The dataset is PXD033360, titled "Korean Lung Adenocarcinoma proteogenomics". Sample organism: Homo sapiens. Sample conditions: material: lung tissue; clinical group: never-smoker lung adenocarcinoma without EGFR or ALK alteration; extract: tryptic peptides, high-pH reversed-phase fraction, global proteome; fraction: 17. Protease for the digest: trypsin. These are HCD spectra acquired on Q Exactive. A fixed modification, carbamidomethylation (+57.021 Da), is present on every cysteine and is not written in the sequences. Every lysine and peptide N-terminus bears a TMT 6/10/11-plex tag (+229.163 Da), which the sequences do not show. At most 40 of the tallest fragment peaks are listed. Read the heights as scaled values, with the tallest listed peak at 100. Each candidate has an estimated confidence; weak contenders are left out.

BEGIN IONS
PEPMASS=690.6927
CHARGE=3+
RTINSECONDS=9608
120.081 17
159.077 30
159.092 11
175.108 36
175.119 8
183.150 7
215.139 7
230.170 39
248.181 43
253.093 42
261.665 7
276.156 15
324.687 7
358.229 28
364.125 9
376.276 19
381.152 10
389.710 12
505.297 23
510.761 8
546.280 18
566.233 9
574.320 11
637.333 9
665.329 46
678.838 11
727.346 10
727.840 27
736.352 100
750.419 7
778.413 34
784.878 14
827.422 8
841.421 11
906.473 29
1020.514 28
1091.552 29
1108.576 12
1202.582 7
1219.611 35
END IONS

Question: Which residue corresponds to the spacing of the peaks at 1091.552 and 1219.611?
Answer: Between the peaks lies a gap of 128.059, matching glutamine (Q), for which the residue mass is 128.059.

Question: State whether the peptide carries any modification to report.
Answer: No, there is none to report.

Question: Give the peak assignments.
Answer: 175.108: y_2, 276.156: y_3, 358.229: b_1, 505.297: b_2, 665.329: b_3, 778.413: b_4, 906.473: b_5, 1020.514: b_6, 1091.552: b_7, 1219.611: b_8, 678.838: b_9++, 736.352: b_10++, 784.878: b_11++, 841.421: b_12++, 1202.582: b_8-NH3, 727.346: b_10-H2O++, 727.840: b_10-NH3++, 637.333: a_3, 750.419: a_4, 159.077: internal TG, 215.139: internal LT, 253.093: internal HD, 381.152: internal QHD, 120.081: Imm-F, 230.170: intact tag

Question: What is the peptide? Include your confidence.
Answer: QFCLQNAQHDPLLTGV
Estimated confidence: 99%